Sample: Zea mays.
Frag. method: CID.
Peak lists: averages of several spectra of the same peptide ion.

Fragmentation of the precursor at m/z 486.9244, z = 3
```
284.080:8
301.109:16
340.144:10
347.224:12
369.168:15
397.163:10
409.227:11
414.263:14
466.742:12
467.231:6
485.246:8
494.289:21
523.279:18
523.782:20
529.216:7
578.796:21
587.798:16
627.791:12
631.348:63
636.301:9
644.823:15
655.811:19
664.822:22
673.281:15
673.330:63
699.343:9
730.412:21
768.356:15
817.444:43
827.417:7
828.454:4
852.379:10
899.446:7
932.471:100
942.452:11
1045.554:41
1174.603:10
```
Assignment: IGNELDSVHFSLK [0.99]
Modified residues: none
Elemental formula: C65H103N17O21
Matched intensity: 77%
Matched peaks: internal-GNE at 301.109 | y3 at 347.224 | b4-NH3 at 397.163 | y7^2 at 409.227 | y8^2 at 466.742 | internal-HFSL at 485.246 | y4 at 494.289 | y9^2 at 523.279 | y9^2 iso1 at 523.782 | y10-H2O^2 at 578.796 | y10^2 at 587.798 | y5 at 631.348 | y11-NH3^2 at 636.301 | y11^2 at 644.823 | y12-NH3^2 at 664.822 | y12^2 at 673.330 | y6 at 730.412 | y7 at 817.444 | y8 at 932.471 | y9 at 1045.554 | y10 at 1174.603